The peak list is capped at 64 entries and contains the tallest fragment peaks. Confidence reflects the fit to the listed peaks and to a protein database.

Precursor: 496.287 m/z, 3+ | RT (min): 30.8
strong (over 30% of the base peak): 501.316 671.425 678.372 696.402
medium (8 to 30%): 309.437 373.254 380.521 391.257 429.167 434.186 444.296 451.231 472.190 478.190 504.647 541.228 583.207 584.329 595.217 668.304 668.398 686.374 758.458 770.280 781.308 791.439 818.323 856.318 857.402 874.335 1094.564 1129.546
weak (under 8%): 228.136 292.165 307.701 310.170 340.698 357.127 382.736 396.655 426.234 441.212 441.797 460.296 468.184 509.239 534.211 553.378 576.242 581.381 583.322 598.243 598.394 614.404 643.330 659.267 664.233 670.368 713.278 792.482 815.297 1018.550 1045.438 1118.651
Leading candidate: KKDPNIILNFER (80%); alternatively something else (20%)
Observed mass: 1485.839 Da
Fragment ions: 696.402 (b(6)); 791.439 (y(6)); 451.231 (y(3)); 292.165 (b(5)²⁺); 1018.550 (y(8)); 583.322 (b(5))
Looks chimeric with: SDHQDFSGIGAVVR (3+), giving 373.254 (y(3)); 444.296 (y(4)); 468.184 (b(4)); 501.316 (y(5)); 583.207 (b(5)); 874.335 (b(8))

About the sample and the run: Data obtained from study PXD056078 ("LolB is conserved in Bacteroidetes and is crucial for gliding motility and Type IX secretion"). Sample organism: Flavobacterium johnsoniae. For digestion, trypsin was used. Instrument for these spectra: timsTOF Pro.